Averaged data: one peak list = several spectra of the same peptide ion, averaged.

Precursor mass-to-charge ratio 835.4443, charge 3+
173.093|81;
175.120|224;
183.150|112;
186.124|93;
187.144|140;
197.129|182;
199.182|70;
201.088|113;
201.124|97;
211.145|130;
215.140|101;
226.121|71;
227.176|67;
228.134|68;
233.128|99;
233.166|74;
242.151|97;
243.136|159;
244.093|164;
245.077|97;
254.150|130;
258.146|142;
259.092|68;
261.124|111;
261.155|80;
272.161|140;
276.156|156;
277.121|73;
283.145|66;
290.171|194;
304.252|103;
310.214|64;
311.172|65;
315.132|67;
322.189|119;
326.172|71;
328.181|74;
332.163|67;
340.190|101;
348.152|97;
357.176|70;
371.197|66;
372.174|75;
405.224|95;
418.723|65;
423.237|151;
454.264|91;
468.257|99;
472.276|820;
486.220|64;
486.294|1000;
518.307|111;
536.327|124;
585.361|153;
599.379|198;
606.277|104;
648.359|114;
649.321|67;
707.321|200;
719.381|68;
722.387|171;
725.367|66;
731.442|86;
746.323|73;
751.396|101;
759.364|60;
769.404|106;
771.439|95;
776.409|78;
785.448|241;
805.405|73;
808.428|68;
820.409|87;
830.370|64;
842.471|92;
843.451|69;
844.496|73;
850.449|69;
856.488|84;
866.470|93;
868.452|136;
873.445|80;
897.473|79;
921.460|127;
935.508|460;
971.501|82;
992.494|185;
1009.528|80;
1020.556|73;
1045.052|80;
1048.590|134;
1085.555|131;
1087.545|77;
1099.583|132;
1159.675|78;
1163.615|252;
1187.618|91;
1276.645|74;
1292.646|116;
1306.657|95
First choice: AIHTLWNVLDE(me)LDQAWLPVEK, 0.50; or AIHTLWNVLDELD(me)QAWLPVEK, 0.25; or AIHTLWNVLDELDQAWLPVE(me)K, 0.25
Protein match: 2,3-bisphosphoglycerate-dependent phosphoglycerate mutase (gpmA, P62707)
Taxon: Escherichia coli
Fragment assignments for the leading candidate: 276.16 is y2 | 472.28 is y4 | 585.36 is y5 | 771.44 is y6 | 842.47 is y7 | 1085.56 is y9 | 322.19 is b3 | 423.24 is b4 | 536.33 is b5 | 722.39 is b6 | 418.72 is b7^2 | 935.51 is b8 | 468.26 is b8^2 | 1048.59 is b9 | 1163.62 is b10 | 1306.66 is b11 | 258.15 is y2-18 | 454.26 is y4-18 | 228.13 is y4-17^2 | 776.41 is y13-18^2 | 405.22 is b4-18 | 518.31 is b5-18 | 310.21 is int LPV | 315.13 is int DQA | 326.17 is int PVE | 328.18 is int VLD | 357.18 is int LDQ | 372.17 is int LDE(me)

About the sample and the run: Taxonomy: Escherichia coli. Peptide fragmentation: HCD.